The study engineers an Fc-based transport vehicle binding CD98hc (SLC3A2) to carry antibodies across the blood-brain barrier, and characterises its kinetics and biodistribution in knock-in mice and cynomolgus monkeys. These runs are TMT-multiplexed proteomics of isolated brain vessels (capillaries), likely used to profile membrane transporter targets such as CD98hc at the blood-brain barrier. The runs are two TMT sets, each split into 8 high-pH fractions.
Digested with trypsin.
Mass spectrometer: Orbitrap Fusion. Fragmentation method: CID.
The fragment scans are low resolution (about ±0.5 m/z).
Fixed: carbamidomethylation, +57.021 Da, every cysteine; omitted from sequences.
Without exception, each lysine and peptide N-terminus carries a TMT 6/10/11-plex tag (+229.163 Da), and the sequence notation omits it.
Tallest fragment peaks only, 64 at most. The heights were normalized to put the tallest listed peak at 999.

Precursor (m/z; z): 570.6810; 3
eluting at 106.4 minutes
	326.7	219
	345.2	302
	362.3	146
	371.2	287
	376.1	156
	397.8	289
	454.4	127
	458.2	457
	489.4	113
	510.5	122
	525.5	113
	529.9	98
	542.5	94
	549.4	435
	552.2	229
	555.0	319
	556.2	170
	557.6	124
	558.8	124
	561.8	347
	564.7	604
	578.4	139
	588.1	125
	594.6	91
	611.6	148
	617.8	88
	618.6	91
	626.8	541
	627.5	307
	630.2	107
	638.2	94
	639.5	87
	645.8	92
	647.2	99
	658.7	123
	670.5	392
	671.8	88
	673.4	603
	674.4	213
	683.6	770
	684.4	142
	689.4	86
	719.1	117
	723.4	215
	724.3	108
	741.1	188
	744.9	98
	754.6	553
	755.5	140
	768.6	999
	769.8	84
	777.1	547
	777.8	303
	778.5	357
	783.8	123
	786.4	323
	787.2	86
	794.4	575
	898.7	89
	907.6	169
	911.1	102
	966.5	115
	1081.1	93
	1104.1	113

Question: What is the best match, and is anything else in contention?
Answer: DLPPAALLYRPVR
Assignment confidence: 99%

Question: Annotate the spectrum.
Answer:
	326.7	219 ?
	345.2	302 b1
	362.3	146 ?
	371.2	287 y3
	376.1	156 ?
	397.8	289 b6++
	454.4	127 b7++
	458.2	457 b2
	489.4	113 ?
	510.5	122 ?
	525.5	113 ?
	529.9	98 y9++
	542.5	94 ?
	549.4	435 ?
	552.2	229 ?
	555.0	319 ?
	556.2	170 ?
	557.6	124 ?
	558.8	124 ?
	561.8	347 ?
	564.7	604 prec-H2O+++
	578.4	139 y10++
	588.1	125 ?
	594.6	91 ?
	611.6	148 ?
	617.8	88 ?
	618.6	91 ?
	626.8	541 y11++
	627.5	307 ?
	630.2	107 ?
	638.2	94 ?
	639.5	87 ?
	645.8	92 ?
	647.2	99 ?
	658.7	123 ?
	670.5	392 b10++
	671.8	88 ?
	673.4	603 y5-NH3
	674.4	213 y5-NH3 isotope
	683.6	770 y12++
	684.4	142 ?
	689.4	86 ?
	719.1	117 b11++
	723.4	215 b5
	724.3	108 b5 isotope
	741.1	188 ?
	744.9	98 ?
	754.6	553 ?
	755.5	140 ?
	768.6	999 b12++
	769.8	84 ?
	777.1	547 ?
	777.8	303 ?
	778.5	357 ?
	783.8	123 ?
	786.4	323 ?
	787.2	86 ?
	794.4	575 b6
	898.7	89 ?
	907.6	169 b7
	911.1	102 ?
	966.5	115 ?
	1081.1	93 ?
	1104.1	113 ?

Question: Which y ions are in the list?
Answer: y3, y9, y10, y11 and y12.

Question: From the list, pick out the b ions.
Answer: b1, b2, b5, b6, b7, b10, b11 and b12.

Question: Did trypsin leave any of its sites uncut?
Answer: No.